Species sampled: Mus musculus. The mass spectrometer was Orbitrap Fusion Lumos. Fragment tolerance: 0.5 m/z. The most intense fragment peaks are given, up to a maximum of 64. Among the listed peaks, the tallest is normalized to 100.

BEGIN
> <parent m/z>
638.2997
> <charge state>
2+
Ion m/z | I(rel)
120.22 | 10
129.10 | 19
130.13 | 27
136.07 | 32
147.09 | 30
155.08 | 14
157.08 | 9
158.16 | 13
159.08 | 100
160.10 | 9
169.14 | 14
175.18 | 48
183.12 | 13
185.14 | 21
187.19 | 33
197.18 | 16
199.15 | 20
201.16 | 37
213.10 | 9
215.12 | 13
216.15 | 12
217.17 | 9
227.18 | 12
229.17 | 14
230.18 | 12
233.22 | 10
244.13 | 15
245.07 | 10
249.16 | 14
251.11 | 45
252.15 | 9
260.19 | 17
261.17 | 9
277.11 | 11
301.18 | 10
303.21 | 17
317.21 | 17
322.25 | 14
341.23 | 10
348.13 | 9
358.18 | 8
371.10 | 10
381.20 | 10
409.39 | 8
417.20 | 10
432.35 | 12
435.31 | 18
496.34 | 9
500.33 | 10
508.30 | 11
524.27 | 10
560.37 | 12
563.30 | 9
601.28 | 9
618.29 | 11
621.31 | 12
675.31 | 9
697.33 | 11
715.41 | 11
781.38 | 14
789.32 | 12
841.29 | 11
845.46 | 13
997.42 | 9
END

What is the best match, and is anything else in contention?
1. RSPS[Phospho]FADLFR	0.95

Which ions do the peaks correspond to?
ion	m/z
y1	175.18
a1	129.10
y3	435.31
b2	244.13
y2	322.25
y1-NH3	158.16
y9 2+	560.37
b2-NH3	227.18
y5	621.31
b7	841.29
b4	508.30
immonium F	120.22
b3	341.23
y1-H2O	157.08

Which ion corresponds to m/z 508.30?
It is b4 at m/z 508.30: the first 4 residues (RSPS), charge 1+.

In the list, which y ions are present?
y1, y2, y3, y5 and y9.

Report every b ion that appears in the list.
b2, b3, b4 and b7.